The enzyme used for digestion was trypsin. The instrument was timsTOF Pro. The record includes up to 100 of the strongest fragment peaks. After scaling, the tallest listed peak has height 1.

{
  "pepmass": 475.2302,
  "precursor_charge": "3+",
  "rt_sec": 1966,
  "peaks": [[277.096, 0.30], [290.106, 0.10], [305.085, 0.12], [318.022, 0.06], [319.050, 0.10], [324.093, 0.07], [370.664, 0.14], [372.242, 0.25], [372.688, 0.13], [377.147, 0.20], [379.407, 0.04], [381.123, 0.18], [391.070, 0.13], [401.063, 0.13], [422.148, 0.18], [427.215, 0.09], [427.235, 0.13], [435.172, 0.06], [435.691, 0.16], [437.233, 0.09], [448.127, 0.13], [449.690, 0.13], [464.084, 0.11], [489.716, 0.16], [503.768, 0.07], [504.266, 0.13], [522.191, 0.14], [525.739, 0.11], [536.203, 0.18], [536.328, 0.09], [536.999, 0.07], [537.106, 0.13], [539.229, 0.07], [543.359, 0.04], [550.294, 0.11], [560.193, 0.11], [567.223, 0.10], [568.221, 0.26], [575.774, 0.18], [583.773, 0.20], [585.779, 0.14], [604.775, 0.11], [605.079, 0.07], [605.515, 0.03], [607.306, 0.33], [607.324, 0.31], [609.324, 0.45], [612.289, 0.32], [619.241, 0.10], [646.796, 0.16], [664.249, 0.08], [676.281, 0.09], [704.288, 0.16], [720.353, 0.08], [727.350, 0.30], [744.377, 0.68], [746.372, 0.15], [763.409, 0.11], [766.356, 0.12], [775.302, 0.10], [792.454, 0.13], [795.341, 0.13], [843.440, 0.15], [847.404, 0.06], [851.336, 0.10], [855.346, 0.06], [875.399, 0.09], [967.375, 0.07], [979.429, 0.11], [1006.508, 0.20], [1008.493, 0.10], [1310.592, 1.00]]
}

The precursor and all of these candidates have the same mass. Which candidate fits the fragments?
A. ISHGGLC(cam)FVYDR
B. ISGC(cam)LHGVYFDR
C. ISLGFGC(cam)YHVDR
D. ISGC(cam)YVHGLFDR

Answer: D
The matched b and y ions number 2 for A, 5 for B, 2 for C and 10 for D.

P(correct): 0.99
Peaks accounted for: y6²⁺ = 372.688, internal GC(cam)Y = 381.123, y8²⁺ = 503.768, y4 = 550.294, y9²⁺ = 583.773, y5 = 607.324, y10²⁺ = 612.289, y11-H2O²⁺ = 646.796, y6-NH3 = 727.350, y6 = 744.377, y7 = 843.440, y8 = 1006.508, y11 = 1310.592